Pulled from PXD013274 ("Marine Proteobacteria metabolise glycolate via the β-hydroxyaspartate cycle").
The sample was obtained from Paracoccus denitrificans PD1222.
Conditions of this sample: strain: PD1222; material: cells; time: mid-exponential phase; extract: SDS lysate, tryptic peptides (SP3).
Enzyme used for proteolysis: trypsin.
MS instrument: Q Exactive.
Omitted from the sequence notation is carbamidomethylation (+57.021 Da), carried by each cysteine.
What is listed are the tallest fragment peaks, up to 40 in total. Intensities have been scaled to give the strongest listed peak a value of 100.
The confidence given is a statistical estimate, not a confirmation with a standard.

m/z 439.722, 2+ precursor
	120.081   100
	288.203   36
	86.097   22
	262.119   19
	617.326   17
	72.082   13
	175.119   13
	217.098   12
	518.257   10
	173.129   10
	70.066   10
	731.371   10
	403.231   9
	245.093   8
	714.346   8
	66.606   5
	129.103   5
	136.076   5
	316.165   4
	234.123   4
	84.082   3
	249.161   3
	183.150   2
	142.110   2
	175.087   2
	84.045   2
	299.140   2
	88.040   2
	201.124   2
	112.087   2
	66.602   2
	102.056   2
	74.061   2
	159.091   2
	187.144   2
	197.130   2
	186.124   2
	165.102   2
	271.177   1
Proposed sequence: FNVDDLR, probability 99%
PTMs: none; Calculated mass: 877.4294 Da; Share of listed intensity explained: 77%; Bonds covered: 6 of 6; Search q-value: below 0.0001; Protein match: DNA topoisomerase 4 subunit B (parE, A1B339); Position in protein: 499-505; Measured neutral mass: 877.429 Da
Ion assignments: 72.08 (immonium V), 86.10 (immonium L/I), 88.04 (immonium D), 112.09 (immonium R-NH3), 120.08 (immonium F), 175.12 (y1), 234.12 (a2), 245.09 (b2-NH3), 262.12 (b2), 271.18 (y2-NH3), 288.20 (y2), 403.23 (y3), 518.26 (y4), 617.33 (y5), 714.35 (y6-NH3), 731.37 (y6)